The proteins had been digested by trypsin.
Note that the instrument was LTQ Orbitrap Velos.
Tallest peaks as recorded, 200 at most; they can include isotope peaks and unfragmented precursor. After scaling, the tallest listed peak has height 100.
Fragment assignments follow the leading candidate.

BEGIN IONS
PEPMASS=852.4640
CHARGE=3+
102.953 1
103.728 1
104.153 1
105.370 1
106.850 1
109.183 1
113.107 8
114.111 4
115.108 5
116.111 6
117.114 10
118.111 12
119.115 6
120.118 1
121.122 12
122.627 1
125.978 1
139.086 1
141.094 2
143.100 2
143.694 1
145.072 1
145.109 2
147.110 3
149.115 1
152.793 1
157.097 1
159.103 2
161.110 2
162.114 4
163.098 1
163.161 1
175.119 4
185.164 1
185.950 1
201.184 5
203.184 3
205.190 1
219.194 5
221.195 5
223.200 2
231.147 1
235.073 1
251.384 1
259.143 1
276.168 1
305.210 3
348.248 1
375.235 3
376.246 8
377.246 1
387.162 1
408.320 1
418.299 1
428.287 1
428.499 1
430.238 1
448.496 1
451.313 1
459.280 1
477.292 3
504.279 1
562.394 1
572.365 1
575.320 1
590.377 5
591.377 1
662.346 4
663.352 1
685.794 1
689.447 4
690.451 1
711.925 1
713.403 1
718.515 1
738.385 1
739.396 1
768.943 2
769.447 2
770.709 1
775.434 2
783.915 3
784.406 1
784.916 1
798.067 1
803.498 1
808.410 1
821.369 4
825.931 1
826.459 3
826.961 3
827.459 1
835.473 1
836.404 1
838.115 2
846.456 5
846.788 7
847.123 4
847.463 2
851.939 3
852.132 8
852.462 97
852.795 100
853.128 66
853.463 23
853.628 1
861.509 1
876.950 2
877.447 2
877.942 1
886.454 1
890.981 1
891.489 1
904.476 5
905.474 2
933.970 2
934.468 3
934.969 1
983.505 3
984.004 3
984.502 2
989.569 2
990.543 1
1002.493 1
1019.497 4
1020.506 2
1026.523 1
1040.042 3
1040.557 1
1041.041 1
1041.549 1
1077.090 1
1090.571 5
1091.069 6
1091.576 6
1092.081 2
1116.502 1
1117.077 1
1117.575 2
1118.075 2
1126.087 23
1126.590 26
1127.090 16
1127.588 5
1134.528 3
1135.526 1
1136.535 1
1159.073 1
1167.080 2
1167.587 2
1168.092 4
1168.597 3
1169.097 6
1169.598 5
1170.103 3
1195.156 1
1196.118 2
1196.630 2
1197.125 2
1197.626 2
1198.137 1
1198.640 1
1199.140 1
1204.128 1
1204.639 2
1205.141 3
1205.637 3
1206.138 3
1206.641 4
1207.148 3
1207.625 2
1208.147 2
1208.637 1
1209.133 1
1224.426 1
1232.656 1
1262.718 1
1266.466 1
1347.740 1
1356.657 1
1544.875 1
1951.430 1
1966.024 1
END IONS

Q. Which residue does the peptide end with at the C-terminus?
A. That is arginine (R).

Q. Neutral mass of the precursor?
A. From (m/z − 1.00728) × 3 we get 2554.370 Da.

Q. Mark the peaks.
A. 175.12 is y1, 276.17 is y2, 375.24 is y3, 504.28 is y4, 575.32 is y5, 662.35 is y6, 775.43 is y7, 904.48 is y8, 1019.50 is y9, 1134.53 is y10, 783.92 is y11(2+), 876.95 is y13(2+), 933.97 is y14(2+), 1966.02 is y15, 983.51 is y15(2+), 1040.04 is y16(2+), 1090.57 is y17(2+), 376.25 is b1, 477.29 is b2, 590.38 is b3, 689.45 is b4, 803.50 is b5, 989.57 is b7, 768.94 is b9(2+), 826.46 is b10(2+), 890.98 is b11(2+), 259.14 is y2-NH3, 886.45 is y8-H2O, 1002.49 is y9-NH3, 1116.50 is y10-H2O, 459.28 is b2-H2O, 572.37 is b3-H2O, 348.25 is a1, 562.39 is a3, 846.46 is precursor-H2O(3+), 852.46 is precursor(3+), 305.21 is tag ion, 113.11 is tag reporter, 114.11 is tag reporter, 115.11 is tag reporter, 116.11 is tag reporter, 117.11 is tag reporter, 118.11 is tag reporter, 119.12 is tag reporter, 120.12 is tag reporter, 121.12 is tag reporter, 377.25 is b1 isotope, 591.38 is b3 isotope, 663.35 is y6 isotope, 690.45 is b4 isotope, 769.45 is b9(2+) isotope, 826.96 is b10(2+) isotope, 827.46 is b10(2+) 2nd isotope, 846.79 is precursor-H2O(3+) isotope, 847.12 is precursor-H2O(3+) 2nd isotope, 847.46 is precursor-H2O(3+) 3rd isotope, 852.80 is precursor(3+) isotope, 853.13 is precursor(3+) 2nd isotope, 853.46 is precursor(3+) 3rd isotope, 877.45 is y13(2+) isotope, 877.94 is y13(2+) 2nd isotope, 891.49 is b11(2+) isotope, 905.47 is y8 isotope, 934.47 is y14(2+) isotope, 934.97 is y14(2+) 2nd isotope, 984.00 is y15(2+) isotope, 984.50 is y15(2+) 2nd isotope, 1020.51 is y9 isotope, 1091.07 is y17(2+) isotope, 1091.58 is y17(2+) 2nd isotope, 1092.08 is y17(2+) 3rd isotope, 1135.53 is y10 isotope, 1136.54 is y10 2nd isotope

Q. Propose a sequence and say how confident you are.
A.
  (itraq8)-ATIVNGEK(itraq8)DDEISAEVTR	0.99

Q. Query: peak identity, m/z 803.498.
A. mz=803.498; ion=b5; description=the first 5 residues (ATIVN), charge 1+